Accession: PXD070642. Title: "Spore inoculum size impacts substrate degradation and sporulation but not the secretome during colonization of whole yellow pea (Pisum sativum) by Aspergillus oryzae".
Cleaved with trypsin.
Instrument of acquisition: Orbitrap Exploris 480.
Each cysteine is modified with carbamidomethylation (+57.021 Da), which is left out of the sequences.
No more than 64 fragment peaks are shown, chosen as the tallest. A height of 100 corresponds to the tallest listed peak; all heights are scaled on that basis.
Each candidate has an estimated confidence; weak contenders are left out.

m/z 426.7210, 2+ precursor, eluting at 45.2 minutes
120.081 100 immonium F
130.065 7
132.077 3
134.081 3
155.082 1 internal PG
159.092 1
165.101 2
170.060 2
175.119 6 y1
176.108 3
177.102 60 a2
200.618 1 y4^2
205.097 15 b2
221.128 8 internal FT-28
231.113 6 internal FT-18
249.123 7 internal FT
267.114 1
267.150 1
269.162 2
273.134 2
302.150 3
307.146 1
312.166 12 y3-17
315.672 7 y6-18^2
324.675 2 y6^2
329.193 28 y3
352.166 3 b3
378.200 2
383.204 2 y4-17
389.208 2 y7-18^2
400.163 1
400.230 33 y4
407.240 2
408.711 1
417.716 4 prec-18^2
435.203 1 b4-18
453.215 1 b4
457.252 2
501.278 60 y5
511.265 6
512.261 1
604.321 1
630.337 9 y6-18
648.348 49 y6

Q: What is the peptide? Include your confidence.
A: GFFTAPGR
Estimated confidence: 0.99
Lower-ranked matches: none in contention

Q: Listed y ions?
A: y1, y3, y4, y5 and y6.

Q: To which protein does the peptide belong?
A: Catalase B (catB, Q877A8, Aspergillus oryzae), residues 453 to 460.